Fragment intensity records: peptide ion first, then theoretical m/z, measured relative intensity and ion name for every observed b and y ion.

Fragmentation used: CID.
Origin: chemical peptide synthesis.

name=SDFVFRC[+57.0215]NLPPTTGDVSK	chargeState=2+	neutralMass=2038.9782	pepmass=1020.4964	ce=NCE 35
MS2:
333.213 : 45 [y3+];
350.135 : 7 [b3+];
448.240 : 14 [y4+];
449.203 : 5 [b4+];
505.262 : 32 [y5+];
570.269 : 23 [b9++];
596.271 : 17 [b5+];
606.309 : 43 [y6+];
618.795 : 15 [b10++];
667.322 : 2 [b11++];
707.357 : 45 [y7+];
717.845 : 7 [b12++];
722.864 : 12 [y13++];
752.373 : 81 [b6+];
768.369 : 17 [b13++];
796.398 : 48 [y14++];
804.410 : 117 [y8+];
845.933 : 12 [y15++];
854.393 : 18 [b15++];
901.463 : 828 [y9+];
912.403 : 25 [b7+];
919.467 : 604 [y16++];
947.444 : 38 [b17++];
1026.446 : 50 [b8+];
1128.589 : 10 [y11+];
1139.530 : 999 [b9+];
1236.583 : 113 [b10+];
1288.620 : 50 [y12+];
1333.636 : 19 [b11+];
1434.683 : 60 [b12+];
1444.721 : 24 [y13+];
1535.731 : 55 [b13+];
1591.790 : 32 [y14+];
1592.753 : 36 [b14+];
1690.858 : 12 [y15+];
1707.780 : 155 [b15+];
1806.848 : 65 [b16+];
1893.880 : 29 [b17+]

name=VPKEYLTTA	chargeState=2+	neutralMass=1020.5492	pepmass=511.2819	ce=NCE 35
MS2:
191.103 : 239 [y2+];
197.128 : 46 [b2+];
292.150 : 84 [y3+];
309.168 : 4 [b5++];
325.223 : 33 [b3+];
405.234 : 31 [y4+];
416.234 : 57 [b7++];
454.266 : 72 [b4+];
461.748 : 999 [y8++];
466.758 : 398 [b8++];
568.298 : 23 [y5+];
617.329 : 99 [b5+];
697.340 : 15 [y6+];
730.413 : 306 [b6+];
825.435 : 152 [y7+];
831.461 : 514 [b7+];
922.488 : 202 [y8+];
932.509 : 31 [b8+]

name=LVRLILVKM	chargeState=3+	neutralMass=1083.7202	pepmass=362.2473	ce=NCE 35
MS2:
150.058 : 116 [y1+];
185.134 : 206 [b3++];
189.114 : 22 [y3++];
213.160 : 235 [b2+];
241.676 : 61 [b4++];
245.657 : 337 [y4++];
278.153 : 91 [y2+];
298.218 : 778 [b5++];
302.199 : 16 [y5++];
354.760 : 303 [b6++];
369.261 : 13 [b3+];
377.222 : 413 [y3+];
404.294 : 17 [b7++];
436.791 : 648 [y7++];
468.342 : 20 [b8++];
482.345 : 190 [b4+];
486.325 : 574 [y8++];
490.306 : 999 [y4+];
595.429 : 263 [b5+];
603.390 : 35 [y5+];
708.513 : 24 [b6+];
807.581 : 24 [b7+]